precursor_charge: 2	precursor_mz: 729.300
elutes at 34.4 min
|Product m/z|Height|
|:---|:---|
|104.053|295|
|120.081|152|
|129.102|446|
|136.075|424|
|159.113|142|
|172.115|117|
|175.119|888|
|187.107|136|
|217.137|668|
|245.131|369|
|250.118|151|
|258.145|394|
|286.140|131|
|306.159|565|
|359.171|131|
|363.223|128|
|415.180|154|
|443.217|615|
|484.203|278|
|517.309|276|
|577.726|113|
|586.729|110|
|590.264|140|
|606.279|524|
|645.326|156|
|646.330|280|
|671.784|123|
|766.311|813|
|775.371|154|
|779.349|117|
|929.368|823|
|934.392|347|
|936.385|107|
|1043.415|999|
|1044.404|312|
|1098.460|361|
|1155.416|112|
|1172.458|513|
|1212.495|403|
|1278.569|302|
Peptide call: N(deam)GLENYC(cam)YHMR 99%
Elemental formula: C61H88N18O20S2
Calculated monoisotopic mass: 1456.5864 Da
Cleavages seen: 9 of 10
Source protein: Heat shock protein HSP70 (TGGT1_273760, A0A125YP12)
Position in protein: 542-552
Order not fixed by the main ion series: G2-L3
Marked peaks: {"1043.415": "y7", "175.119": "y1", "929.368": "y6", "766.311": "y5", "443.217": "y3", "306.159": "y2", "606.279": "y4", "1172.458": "y8", "136.075": "immonium Y", "258.145": "a3", "104.053": "immonium M", "415.180": "b4", "286.140": "b3", "671.784": "y10++", "577.726": "y8-H2O++", "586.729": "y8++"}

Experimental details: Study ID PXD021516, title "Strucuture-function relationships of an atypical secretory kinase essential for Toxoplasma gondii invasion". Sample source (organism): Toxoplasma gondii GT1. Enzyme: trypsin. Measurements were performed with Q Exactive Plus as the instrument.